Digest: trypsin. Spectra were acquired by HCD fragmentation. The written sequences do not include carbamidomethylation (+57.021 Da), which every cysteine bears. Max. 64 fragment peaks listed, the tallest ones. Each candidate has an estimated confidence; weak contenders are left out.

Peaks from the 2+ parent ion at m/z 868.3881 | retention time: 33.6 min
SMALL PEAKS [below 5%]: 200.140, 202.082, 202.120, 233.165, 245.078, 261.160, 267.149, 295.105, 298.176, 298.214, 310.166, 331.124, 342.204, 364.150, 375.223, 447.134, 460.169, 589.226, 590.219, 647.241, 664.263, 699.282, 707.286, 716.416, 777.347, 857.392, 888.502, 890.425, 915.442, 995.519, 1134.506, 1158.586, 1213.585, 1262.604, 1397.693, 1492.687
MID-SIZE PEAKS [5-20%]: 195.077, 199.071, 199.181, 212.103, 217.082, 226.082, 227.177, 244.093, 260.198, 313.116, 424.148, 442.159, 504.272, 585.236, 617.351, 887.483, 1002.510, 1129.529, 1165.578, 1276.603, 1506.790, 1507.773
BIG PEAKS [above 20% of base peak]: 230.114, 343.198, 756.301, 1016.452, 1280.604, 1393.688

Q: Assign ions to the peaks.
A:
y4: 585.236
y5: 699.282
y6: 756.301
y8: 1016.452
y9: 1129.529
y10: 1276.603
y12: 1492.687
b2: 244.093
b3: 331.124
b4: 460.169
b2-18: 226.082
b3-18: 313.116
b4-18: 442.159
b5-18: 589.226
b5-17: 590.219
b10-17: 1134.506
int. SEF: 364.150
int. GNCD: 447.134

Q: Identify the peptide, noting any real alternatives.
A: ENSEFIFLGNCDYK (high, 99%)

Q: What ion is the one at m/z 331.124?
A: mz=331.124; ion=b3; description=the first 3 residues (ENS), charge 1+

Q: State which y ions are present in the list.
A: y4, y5, y6, y8, y9, y10 and y12.

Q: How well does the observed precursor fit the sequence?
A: The m/z should be 868.3852 in theory, so the error is +3.3 ppm.

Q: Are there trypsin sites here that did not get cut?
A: There are none.